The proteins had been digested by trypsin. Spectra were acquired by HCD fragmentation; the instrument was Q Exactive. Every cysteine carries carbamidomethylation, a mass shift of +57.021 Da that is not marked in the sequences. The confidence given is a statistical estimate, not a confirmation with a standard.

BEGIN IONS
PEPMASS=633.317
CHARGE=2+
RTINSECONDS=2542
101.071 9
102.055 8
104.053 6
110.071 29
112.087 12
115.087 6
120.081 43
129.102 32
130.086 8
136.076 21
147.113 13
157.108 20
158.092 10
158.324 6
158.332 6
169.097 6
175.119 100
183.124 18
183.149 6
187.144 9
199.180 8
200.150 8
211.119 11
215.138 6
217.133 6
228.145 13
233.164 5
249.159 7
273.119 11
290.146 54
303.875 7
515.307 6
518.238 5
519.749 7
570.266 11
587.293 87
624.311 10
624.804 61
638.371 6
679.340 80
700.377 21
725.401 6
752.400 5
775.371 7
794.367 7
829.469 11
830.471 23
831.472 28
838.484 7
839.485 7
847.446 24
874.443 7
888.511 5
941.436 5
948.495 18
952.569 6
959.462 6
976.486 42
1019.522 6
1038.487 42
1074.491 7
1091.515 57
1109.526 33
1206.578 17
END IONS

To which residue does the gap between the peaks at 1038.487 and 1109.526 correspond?
Here the gap is 71.039, a match for alanine (A) with its residue mass of 71.037.

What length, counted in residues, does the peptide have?
10 residues long.

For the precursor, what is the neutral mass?
In daltons, 1264.619, from (m/z − 1.00728) × 2.

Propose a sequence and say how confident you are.
1. RAPFDLFEN[Deamidated]R (99%)

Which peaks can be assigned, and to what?
175.119 -> y1, 290.146 -> y2, 679.340 -> y5, 794.367 -> y6, 941.436 -> y7, 1038.487 -> y8, 519.749 -> y8^2, 1109.526 -> y9, 228.145 -> b2, 587.293 -> b5, 700.377 -> b6, 847.446 -> b7, 976.486 -> b8, 1091.515 -> b9, 157.108 -> y1-H2O, 158.092 -> y1-NH3, 273.119 -> y2-NH3, 211.119 -> b2-NH3, 570.266 -> b5-NH3, 959.462 -> b8-NH3, 1074.491 -> b9-NH3, 200.150 -> a2, 948.495 -> a8, 624.311 -> prec-H2O^2, 624.804 -> prec-NH3^2, 169.097 -> internal-AP, 102.055 -> Imm-E, 112.087 -> Imm-R-NH3, 120.081 -> Imm-F

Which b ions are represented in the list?
b2, b5, b6, b7, b8 and b9.

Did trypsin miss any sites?
Count: 1. Location: after R1.